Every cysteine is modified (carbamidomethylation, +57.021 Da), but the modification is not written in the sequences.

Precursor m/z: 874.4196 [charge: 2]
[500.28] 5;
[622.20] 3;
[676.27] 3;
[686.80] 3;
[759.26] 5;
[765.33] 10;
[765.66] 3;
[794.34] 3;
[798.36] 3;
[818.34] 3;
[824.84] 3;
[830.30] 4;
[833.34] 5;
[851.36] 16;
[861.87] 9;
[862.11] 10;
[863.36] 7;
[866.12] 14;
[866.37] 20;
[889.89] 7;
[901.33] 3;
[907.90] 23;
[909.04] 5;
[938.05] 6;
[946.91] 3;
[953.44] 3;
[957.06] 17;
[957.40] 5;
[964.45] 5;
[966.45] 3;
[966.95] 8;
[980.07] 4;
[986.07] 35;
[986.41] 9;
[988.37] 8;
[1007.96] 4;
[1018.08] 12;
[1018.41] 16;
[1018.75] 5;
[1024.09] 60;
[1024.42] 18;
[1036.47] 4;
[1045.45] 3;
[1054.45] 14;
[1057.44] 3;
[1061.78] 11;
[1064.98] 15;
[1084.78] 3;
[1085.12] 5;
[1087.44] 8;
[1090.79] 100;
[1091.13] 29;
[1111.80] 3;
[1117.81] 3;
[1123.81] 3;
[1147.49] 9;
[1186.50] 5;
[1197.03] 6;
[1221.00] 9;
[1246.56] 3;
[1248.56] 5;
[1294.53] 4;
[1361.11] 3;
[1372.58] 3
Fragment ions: {"500.28": "y4", "1248.56": "b12"}
Putative peptide: AGADLFGEEINMPQQK - possible, 40%
Measured neutral mass: 1746.825 Da

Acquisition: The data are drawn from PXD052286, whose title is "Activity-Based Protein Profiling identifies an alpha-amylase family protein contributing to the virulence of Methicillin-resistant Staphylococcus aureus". The sample material stems from Staphylococcus aureus. Recorded for this sample: strain: USA300 JE2; material: cells; medium: tryptic soy agar with 100 mM MgCl2; time: 24 h growth; extract: streptavidin enrichment of probe-labelled proteins. Digest: trypsin. The mass spectrometer used was LTQ Orbitrap, with CID as the fragmentation method.